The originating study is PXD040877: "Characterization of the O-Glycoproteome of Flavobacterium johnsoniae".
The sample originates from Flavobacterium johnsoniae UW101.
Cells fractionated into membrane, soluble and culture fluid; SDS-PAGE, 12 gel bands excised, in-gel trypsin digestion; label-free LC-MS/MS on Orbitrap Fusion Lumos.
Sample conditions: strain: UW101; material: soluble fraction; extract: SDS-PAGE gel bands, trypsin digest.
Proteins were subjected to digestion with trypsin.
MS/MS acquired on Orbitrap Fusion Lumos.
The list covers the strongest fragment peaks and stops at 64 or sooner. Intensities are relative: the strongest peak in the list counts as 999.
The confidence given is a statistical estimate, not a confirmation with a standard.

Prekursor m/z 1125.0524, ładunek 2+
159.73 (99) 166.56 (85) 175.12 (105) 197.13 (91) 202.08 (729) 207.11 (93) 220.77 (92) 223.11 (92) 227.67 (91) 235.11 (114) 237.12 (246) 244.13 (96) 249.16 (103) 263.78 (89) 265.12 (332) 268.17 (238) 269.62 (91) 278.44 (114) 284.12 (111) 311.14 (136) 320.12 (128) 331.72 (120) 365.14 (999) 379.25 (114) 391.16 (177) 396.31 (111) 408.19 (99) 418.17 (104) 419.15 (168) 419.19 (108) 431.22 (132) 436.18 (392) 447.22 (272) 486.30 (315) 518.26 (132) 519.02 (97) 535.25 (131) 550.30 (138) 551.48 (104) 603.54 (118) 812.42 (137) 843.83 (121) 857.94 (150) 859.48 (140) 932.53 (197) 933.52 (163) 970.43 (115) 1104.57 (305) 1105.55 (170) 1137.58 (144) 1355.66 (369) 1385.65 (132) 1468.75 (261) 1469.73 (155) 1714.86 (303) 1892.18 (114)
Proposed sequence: SNYAVPGLYFYDNSVVEIAK
Posterior probability: 0.90
PTMs: none | Formula: C105H153N23O32 | Error: -6.6 ppm | Explained intensity: 37% | Cleavages seen: 6 of 19 | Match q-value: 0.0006 | From protein: Glucose-1-phosphate thymidylyltransferase (Fjoh_0331, A5FN46) | Protein positions: 165-184 | Organism: Flavobacterium johnsoniae | Observed mass: 2248.090 Da
Explained peaks:
202.08: b2
268.17: int. AVP
365.14: b3
408.19: a4
418.17: b4-18
419.15: b4-17
431.22: int. YAVP
436.18: b4
535.25: b5
857.94: y15^2+
859.48: y8
1137.58: y10
1714.86: y15